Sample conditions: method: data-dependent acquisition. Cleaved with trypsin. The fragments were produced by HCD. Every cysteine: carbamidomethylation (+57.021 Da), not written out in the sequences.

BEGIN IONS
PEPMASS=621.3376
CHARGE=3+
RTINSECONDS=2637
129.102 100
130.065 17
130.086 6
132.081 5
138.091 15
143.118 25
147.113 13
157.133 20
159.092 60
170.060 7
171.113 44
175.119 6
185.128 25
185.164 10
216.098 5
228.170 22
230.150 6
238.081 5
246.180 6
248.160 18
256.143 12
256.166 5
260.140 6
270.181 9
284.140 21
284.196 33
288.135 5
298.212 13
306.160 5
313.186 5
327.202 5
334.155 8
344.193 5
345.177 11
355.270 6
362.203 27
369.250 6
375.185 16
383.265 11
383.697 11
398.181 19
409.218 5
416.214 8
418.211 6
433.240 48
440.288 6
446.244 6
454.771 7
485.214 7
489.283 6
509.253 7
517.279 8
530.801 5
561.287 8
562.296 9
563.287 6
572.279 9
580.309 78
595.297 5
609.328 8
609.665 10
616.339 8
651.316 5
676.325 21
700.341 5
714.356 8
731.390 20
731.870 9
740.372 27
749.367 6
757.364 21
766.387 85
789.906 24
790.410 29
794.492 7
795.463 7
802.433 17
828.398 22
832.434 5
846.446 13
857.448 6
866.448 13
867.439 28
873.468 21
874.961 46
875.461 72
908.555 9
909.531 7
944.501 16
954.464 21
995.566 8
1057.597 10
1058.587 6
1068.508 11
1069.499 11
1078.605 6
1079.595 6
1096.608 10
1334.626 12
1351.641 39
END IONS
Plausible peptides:
1. LGIVKPWNSTWFANTK, probability 0.99
Modifications: none
Intensity explained: 72%
Bond coverage: 14 of 15
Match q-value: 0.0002
Observed mass: 1860.991 Da
Marked peaks: 129.102 -> y1-H2O, 130.086 -> y1-NH3, 143.118 -> a2, 147.113 -> y1, 159.092 -> imm. W, 171.113 -> b2, 216.098 -> int. NT, 228.170 -> int. VK, 230.150 -> y2-H2O, 248.160 -> y2, 256.143 -> int. PW-CO, 260.140 -> int. TW-CO, 270.181 -> int. GIV, 284.140 -> int. PW, 284.196 -> b3, 288.135 -> int. TW, 306.160 -> int. WF-CO, 334.155 -> int. WF, 344.193 -> y3-H2O, 345.177 -> y3-NH3, 355.270 -> a4, 362.203 -> y3, 375.185 -> y6-NH3²⁺, 383.265 -> b4, 383.697 -> y6²⁺, 398.181 -> int. PWN, 416.214 -> y4-NH3, 433.240 -> y4, 454.771 -> b8²⁺, 485.214 -> int. PWNS, 489.283 -> b9-H2O²⁺, 562.296 -> y5-H2O, 563.287 -> y5-NH3, 580.309 -> y5, 676.325 -> y11²⁺, 740.372 -> y12²⁺, 749.367 -> y6-NH3, 766.387 -> y6, 789.906 -> y13²⁺, 790.410 -> y13²⁺ isotope, 794.492 -> b7, 846.446 -> y14²⁺, 866.448 -> y15-NH3²⁺, 867.439 -> y7, 874.961 -> y15²⁺, 875.461 -> y15²⁺ isotope, 954.464 -> y8, 995.566 -> b9, 1068.508 -> y9, 1078.605 -> b10-H2O, 1079.595 -> b10-NH3, 1096.608 -> b10, 1334.626 -> y11-NH3, 1351.641 -> y11